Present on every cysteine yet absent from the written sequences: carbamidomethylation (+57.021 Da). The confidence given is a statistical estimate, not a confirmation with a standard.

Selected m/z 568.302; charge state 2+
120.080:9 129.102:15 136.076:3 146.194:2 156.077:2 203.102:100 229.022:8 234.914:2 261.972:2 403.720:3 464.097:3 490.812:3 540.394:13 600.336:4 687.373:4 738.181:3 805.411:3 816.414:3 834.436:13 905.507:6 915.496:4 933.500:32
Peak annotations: 203.102 = y2 +PS, 600.336 = b5, 687.373 = b6 +S, 834.436 = b7 +F, 933.500 = b8 +V, 816.414 = b7-H2O, 915.496 = b8-H2O, 905.507 = a8, 120.080 = immonium F
Peptide: KKDIDSFVPS [probable]
Modifications: none; Elemental formula: C51H82N12O17; Calculated mass: 1134.5921 Da; Bonds covered: 4 of 9; Source protein: Dihydrolipoyllysine-residue acetyltransferase component of pyruvate dehydrogenase complex, mitochondrial (DLAT, P10515); Protein positions: 386-395; Measured neutral mass: 1134.589 Da

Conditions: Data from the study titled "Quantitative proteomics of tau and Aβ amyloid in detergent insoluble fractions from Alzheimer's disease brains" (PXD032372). The biological material was derived from Homo sapiens. Sample conditions: material: frontal cortex; clinical group: Alzheimer's disease. For digestion, Lys-N was used. Instrument: Orbitrap Eclipse; fragmentation: HCD.